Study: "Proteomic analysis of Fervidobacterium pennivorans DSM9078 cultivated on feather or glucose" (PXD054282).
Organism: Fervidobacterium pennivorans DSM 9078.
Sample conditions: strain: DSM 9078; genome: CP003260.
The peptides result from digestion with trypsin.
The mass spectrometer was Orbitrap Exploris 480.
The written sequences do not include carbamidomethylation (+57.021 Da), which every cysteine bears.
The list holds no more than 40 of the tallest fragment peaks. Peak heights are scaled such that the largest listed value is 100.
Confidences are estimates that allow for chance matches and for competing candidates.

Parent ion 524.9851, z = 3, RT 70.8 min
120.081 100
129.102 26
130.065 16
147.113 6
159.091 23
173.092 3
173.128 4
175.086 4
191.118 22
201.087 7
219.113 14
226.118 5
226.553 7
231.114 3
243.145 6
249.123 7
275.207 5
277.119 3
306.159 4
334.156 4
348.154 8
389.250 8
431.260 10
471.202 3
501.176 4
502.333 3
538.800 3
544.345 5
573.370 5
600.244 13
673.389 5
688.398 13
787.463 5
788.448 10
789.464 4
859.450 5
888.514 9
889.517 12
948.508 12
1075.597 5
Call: KVGLVKPWVFRPF
Match probability: 0.65
Other candidates: something else (0.35)
Observed mass: 1571.933 Da
Marked peaks: 120.081 is immonium F, 159.091 is immonium W, 538.800 is y8²⁺, 673.389 is y11²⁺, 948.508 is y7